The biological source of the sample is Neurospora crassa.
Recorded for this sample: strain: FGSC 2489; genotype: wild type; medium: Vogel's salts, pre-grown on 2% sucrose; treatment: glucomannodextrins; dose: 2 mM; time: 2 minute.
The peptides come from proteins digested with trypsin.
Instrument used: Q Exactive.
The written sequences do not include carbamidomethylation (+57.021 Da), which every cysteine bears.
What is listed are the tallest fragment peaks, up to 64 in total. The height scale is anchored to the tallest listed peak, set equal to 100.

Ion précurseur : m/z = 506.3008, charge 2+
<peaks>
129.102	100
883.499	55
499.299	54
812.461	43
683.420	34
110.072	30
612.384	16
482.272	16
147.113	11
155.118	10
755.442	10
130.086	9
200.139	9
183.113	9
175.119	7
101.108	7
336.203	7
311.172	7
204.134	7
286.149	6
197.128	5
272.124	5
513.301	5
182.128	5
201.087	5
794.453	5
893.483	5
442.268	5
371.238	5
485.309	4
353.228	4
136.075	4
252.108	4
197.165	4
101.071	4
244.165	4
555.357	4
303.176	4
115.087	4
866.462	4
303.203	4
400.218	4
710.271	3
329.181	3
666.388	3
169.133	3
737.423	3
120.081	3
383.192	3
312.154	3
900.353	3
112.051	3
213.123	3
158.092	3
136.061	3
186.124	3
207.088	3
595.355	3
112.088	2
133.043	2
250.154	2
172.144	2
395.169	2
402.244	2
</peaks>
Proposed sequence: KAEALPVRQ
Estimated confidence: secure
PTMs: none; Chemical formula: C44H78N14O13; Calculated mass: 1010.5873 Da; Matched intensity: 56%; Bonds covered: 7 of 8; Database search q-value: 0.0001; From protein: Serine--tRNA ligase, cytoplasmic (NCU01443, Q7RWF9); Protein's organism: Neurospora crassa; Order taken from the database: R8-Q9
Labelled peaks: 101.071 Q immonium, 101.108 a(1), 112.088 R-NH3 immonium, 169.133 internal-PV-CO, 172.144 a(2), 182.128 b(2)-H2O, 183.113 b(2)-NH3, 197.128 internal-PV, 200.139 b(2), 201.087 internal-AE, 250.154 y(4)++, 272.124 internal-AEA, 286.149 y(2)-NH3, 303.176 y(2), 311.172 b(3)-H2O, 312.154 b(3)-NH3, 329.181 b(3), 353.228 internal-PVR, 383.192 b(4)-NH3, 400.218 b(4), 402.244 y(3), 482.272 y(4)-NH3, 485.309 a(5), 499.299 y(4), 513.301 b(5), 595.355 y(5)-NH3, 612.384 y(5), 666.388 y(6)-NH3, 683.420 y(6), 794.453 y(7)-H2O, 812.461 y(7), 866.462 y(8)-NH3, 883.499 y(8)